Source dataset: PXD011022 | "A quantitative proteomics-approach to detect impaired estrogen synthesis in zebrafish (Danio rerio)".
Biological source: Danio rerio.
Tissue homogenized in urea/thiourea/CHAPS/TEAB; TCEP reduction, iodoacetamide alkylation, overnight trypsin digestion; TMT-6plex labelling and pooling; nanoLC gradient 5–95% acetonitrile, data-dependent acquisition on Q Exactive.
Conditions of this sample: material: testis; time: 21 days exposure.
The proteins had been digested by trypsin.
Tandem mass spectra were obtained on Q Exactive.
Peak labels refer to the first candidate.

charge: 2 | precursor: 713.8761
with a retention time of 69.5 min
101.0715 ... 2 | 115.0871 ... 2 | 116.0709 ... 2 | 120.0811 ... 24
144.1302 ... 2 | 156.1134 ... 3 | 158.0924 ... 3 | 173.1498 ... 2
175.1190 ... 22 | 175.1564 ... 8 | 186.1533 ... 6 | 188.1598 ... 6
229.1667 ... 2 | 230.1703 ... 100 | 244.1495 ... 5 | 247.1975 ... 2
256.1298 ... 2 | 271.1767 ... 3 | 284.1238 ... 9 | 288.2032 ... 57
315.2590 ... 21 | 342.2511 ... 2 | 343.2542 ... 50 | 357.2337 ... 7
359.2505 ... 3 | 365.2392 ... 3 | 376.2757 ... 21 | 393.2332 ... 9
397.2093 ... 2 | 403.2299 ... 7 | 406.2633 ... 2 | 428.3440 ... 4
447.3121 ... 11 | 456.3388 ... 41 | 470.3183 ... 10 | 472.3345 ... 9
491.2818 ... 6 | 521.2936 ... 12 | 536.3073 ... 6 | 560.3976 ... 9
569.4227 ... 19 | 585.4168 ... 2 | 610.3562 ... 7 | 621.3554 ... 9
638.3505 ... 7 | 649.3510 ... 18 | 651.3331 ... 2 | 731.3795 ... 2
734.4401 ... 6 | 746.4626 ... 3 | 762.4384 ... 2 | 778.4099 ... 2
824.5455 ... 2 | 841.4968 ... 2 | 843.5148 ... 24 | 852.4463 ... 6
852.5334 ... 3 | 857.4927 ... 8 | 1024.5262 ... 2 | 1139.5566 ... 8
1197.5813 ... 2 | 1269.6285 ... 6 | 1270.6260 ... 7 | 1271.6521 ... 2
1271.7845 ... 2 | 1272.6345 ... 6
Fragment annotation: {"y1 +R": 175.1190, "y2 +L": 288.2032, "y3 +D": 403.2299, "y6 +LFD": 778.4099, "b1 +[+229.1629]-Y": 393.2332, "b2 +Q": 521.2936, "b3 +Q": 649.3510, "b4 +L": 762.4384, "b6 +FD": 1024.5262, "b7 +D": 1139.5566, "y1-NH3": 158.0924, "y2-NH3": 271.1767, "a1": 365.2392, "a3": 621.3554, "a4": 734.4401, "imm(Q)": 101.0715, "imm(F)": 120.0811, "cleaved tag": 230.1703}
Putative IDs: {"[+229.1629]-YQQLFDDLR": "high"}
Molecular formula: C62[13C]4H100N15[15N]O19
Calculated mass: 1425.7455 Da
Mass error: -5.5 ppm
Cleavages seen: 7 of 8
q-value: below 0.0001
Protein match: DNA replication licensing factor MCM4 (mcm4, Q6NZV2)
Precursor neutral mass: 1425.738 Da
Probable co-eluting peptide: [+229.1629]-GFGFVDFDNEQDC[+57.0215]K[+229.1629] (3+, m/z 712.67): y1 376.2757, b3 491.2818, y2 536.3073, b4 638.3505, y3 651.3331, b6 852.4463